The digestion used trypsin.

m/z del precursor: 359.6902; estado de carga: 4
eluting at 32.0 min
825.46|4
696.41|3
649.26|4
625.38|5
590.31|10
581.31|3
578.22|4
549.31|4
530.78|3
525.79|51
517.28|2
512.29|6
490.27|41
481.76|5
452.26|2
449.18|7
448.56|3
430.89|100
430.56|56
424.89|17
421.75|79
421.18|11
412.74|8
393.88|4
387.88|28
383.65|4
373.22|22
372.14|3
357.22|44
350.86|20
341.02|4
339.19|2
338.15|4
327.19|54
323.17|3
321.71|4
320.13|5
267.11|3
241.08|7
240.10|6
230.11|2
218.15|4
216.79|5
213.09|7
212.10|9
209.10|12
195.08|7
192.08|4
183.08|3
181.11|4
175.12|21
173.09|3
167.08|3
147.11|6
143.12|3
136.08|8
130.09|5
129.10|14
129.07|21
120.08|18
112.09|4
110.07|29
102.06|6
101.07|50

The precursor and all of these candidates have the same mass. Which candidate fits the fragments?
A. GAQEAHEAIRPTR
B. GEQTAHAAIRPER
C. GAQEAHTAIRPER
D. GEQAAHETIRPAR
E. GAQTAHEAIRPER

(A)
Matched b and y ion counts: 12 for A, 1 for B, 9 for C, 7 for D and 4 for E.

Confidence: 99%
Explained peaks: y1+ at 175.12, y3+ at 373.22, y5++ at 321.71, y6++ at 357.22, y7++ at 421.75, y8++ at 490.27, y8+++ at 327.19, y9++ at 525.79, y9+++ at 350.86, y10++ at 590.31, y10+++ at 393.88, b2+ at 129.07, y4-NH3+ at 512.29, y5-NH3+ at 625.38, y6-NH3+ at 696.41, y7-NH3+ at 825.46, y7-H2O++ at 412.74, y8-NH3++ at 481.76, y9-NH3++ at 517.28, y10-H2O++ at 581.31, b3-NH3+ at 240.10, a2+ at 101.07, int AH-CO at 181.11, int AH at 209.10, int HE at 267.11, int EAH-H2O at 320.13, int EAH at 338.15, E immonium at 102.06, H immonium at 110.07, R-NH3 immonium at 112.09